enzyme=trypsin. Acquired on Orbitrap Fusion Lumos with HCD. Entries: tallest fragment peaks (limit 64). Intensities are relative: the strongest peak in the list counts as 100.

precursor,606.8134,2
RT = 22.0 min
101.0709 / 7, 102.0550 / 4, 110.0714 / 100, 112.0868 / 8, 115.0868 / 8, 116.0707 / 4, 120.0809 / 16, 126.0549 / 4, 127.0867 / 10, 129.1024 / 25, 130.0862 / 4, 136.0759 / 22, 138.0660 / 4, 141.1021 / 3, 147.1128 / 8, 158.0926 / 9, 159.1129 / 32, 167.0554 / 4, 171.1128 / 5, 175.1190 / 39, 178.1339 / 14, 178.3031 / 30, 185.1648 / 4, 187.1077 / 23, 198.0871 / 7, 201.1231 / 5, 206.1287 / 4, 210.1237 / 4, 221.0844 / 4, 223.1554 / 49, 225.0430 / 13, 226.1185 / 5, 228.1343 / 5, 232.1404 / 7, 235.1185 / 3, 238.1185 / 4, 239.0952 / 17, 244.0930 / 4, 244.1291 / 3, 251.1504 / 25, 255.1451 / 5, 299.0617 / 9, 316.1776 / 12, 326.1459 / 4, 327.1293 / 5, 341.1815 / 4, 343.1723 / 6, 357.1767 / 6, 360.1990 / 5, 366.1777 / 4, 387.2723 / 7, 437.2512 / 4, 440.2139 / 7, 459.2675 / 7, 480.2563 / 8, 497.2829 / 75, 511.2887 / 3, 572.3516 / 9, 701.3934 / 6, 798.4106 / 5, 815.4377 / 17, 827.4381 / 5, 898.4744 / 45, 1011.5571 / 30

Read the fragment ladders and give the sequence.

Neutral mass 1211.612 Da (precursor m/z 606.8134, 2+).

y series from the C-terminal end, starting value H2O + H+ (19.018):
y1 175.1190: +156.1012 = R
y2 232.1404: +57.0214 = G
y3 360.1990: +128.0586 = Q
y4 459.2675: +99.0685 = V
y5 572.3516: +113.0841 = L/I
y6 701.3934: +129.0418 = E
y7 815.4377: +114.0443 = N
Gap between the last y ion and the whole peptide (MH+): 397.18 = an unread stretch

These steps get as far as <397.18>NELVQGR, leaving the gaps open. L stands for leucine or isoleucine, which have the same mass.

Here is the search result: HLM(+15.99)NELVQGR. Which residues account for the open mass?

The gap of 397.18 is HLM(+15.99), calculated 397.178.
Its calculated mass is 1211.608 Da, and the precursor gives 1211.612.

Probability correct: 99%
Labelled peaks: imm Q 101.0709, imm E 102.0550, imm H 110.0714, imm R-NH3 112.0868, y1-NH3+ 158.0926, y1+ 175.1190, a2+ 223.1554, y2+ 232.1404, b2+ 251.1504, y3-NH3+ 343.1723, int NEL 357.1767, y3+ 360.1990, y4+ 459.2675, y5+ 572.3516, y6+ 701.3934, y7-NH3+ 798.4106, y7+ 815.4377, y8-CH4SO+ 898.4744, y9-CH4SO+ 1011.5571